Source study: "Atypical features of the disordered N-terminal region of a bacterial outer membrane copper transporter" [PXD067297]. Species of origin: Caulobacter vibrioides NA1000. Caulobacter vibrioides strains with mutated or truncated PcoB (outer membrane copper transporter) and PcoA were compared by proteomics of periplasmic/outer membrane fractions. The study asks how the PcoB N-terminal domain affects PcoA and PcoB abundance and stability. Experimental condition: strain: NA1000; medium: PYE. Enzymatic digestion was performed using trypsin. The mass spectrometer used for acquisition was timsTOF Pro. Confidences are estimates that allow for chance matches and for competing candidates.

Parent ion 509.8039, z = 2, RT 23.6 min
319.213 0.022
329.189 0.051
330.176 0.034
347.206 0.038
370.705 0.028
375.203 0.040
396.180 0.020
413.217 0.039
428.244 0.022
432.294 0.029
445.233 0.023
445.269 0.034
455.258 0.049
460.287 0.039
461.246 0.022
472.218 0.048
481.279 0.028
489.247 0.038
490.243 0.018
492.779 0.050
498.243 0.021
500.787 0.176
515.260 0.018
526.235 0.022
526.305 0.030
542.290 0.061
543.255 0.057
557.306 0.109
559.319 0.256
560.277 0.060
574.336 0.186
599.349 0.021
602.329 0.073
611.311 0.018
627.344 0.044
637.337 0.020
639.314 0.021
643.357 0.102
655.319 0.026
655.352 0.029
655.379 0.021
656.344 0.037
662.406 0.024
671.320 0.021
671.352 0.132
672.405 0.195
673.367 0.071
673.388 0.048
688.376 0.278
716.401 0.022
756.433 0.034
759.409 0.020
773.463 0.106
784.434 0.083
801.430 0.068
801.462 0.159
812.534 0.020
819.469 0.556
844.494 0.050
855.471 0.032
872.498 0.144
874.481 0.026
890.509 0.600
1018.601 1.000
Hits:
  KAFLNNIAK (0.99)
Mods: none
Backbone bonds with an ion: 8 of 8
Species: Caulobacter vibrioides
Residues the ladder does not order: none
Peak identities: y4 at 445.269, y5 at 559.319, y6 at 672.405, y7 at 819.469, y8 at 890.509, b3 at 347.206, b4 at 460.287, b5 at 574.336, b6 at 688.376, b7 at 801.462, b8 at 872.498, y4-NH3 at 428.244, y5-NH3 at 542.290, y6-NH3 at 655.379, b3-NH3 at 330.176, b5-NH3 at 557.306, b6-NH3 at 671.352, b7-NH3 at 784.434, b8-NH3 at 855.471, a3 at 319.213, a4 at 432.294, a7 at 773.463, precursor at 1018.601, internal-FLN at 375.203, internal-NNIA at 413.217, internal-LNNI at 455.258, internal-FLNN at 489.247